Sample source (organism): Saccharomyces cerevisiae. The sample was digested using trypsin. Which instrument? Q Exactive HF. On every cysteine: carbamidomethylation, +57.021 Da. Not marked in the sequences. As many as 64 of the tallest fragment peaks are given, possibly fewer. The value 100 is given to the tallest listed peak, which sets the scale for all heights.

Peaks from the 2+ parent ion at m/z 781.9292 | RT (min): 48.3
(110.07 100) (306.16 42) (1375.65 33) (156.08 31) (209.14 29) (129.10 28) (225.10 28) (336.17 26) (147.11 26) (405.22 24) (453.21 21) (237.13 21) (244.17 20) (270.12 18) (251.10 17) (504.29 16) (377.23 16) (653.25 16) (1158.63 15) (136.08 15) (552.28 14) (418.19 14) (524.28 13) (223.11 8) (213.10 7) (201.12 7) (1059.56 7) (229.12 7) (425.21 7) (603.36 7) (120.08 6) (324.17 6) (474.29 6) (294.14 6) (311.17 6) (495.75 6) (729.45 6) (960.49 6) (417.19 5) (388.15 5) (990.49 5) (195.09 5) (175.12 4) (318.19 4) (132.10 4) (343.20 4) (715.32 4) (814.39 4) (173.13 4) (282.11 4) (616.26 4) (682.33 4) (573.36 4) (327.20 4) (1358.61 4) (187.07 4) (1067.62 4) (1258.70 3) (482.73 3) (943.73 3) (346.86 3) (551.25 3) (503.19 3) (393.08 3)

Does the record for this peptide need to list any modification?
None.

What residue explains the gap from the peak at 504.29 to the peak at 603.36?
A difference of 99.07 is observed; it matches valine (V), residue mass 99.07.

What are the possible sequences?
PAHVVVSNGEVEVVK
How sure: 99%
Could also be: none found

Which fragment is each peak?
110.07 = imm. H; 306.16 = b3; 129.10 = y1-H2O; 147.11 = y1; 405.22 = b4; 504.29 = b5; 377.23 = a4; 1158.63 = y11; 1059.56 = y10; 603.36 = b6; 474.29 = y4; 495.75 = b10(2+); 960.49 = y9; 388.15 = SNGE internal; 990.49 = b10; 573.36 = y5

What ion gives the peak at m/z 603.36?
Ion b6 is the peak at m/z 603.36: the first 6 residues (PAHVVV), charge 1+.

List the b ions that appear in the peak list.
b3, b4, b5, b6 and b10.

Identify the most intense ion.
The ion at m/z 110.07 is imm. H, corresponding to the immonium ion of histidine.

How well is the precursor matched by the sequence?
-1.6 ppm, based on a calculated m/z of 781.9305.